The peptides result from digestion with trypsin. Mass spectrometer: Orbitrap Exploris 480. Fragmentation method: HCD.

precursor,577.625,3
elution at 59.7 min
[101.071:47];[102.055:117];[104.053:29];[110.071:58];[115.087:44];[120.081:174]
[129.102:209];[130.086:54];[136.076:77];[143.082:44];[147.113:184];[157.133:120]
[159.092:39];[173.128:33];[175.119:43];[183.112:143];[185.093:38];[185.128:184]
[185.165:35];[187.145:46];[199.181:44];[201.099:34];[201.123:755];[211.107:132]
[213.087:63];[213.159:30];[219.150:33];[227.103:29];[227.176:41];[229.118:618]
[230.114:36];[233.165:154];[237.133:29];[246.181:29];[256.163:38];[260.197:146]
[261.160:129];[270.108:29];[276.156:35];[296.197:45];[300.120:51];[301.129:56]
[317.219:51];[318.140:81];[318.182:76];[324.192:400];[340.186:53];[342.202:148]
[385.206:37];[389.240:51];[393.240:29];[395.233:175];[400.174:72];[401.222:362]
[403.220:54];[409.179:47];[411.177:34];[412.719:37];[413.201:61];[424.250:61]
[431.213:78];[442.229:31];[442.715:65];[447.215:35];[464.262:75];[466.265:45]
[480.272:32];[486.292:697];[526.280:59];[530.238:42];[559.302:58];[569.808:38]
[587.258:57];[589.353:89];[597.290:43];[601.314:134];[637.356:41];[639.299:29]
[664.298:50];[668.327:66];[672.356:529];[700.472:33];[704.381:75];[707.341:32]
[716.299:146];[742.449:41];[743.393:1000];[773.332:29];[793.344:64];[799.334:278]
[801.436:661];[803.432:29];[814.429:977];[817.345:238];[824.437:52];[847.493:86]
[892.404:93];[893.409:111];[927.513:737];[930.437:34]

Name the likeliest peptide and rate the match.
HYQTGETIPDSLIEK - 99%

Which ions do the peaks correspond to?
immonium Q	101.071
immonium E	102.055
immonium H	110.071
y1-H2O	129.102
y1-NH3	130.086
immonium Y	136.076
y1	147.113
y2	276.156
internal PDS	300.120
b2	301.129
y3	389.240
b7-H2O++	400.174
y7++	401.222
b7++	409.179
b3-H2O	411.177
internal IPDS	413.201
b4	530.238
b5	587.258
y5	589.353
y11++	601.314
y6	704.381
b6	716.299
b7-H2O	799.334
y7	801.436
b7	817.345
b8	930.437
Likely co-fragmented peptide: EVLAAADPELK [z=2] - b2 229.118, y2 260.197, b3 342.202, y4 486.292, y6 672.356, y7 743.393, y8 814.429, y9 927.513